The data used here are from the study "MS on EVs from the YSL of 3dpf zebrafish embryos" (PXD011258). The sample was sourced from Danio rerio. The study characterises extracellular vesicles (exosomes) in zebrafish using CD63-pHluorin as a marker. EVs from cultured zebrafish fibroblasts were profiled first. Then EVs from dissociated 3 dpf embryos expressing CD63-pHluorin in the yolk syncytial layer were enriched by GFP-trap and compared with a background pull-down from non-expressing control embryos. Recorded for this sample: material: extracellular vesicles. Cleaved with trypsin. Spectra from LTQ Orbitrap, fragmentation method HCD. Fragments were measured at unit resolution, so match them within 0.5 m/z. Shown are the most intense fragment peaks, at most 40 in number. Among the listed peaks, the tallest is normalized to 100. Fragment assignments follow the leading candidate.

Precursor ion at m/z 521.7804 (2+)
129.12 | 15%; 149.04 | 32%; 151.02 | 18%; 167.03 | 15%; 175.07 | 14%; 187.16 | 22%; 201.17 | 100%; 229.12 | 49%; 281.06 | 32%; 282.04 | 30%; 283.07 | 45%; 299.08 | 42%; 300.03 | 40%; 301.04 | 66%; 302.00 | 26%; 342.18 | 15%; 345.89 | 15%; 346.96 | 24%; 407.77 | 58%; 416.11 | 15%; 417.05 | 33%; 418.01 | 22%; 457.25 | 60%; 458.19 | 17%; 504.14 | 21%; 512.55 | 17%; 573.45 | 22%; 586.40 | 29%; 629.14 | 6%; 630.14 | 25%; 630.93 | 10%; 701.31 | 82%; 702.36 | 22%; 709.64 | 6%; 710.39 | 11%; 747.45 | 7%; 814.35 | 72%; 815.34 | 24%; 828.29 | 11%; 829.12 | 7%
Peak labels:
m/z 175.07: y1
m/z 457.25: y4
m/z 701.31: y6
m/z 814.35: y7
m/z 407.77: y7^2
m/z 229.12: b2
m/z 342.18: b3
m/z 201.17: a2
m/z 586.40: y5 or b5
m/z 458.19: y4 isotope
m/z 702.36: y6 isotope
m/z 815.34: y7 isotope
What it could be:
1. DIIDEPGKR	99%
Mods: none | Formula: C44H75N13O16 | Theoretical neutral mass: 1041.5455 Da | Intensity explained: 46% | Bond coverage: 4 of 8 | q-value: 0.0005 | Observed mass: 1041.546 Da | Residues whose order the peaks leave open: D1-I2, D4-E5, P6-K8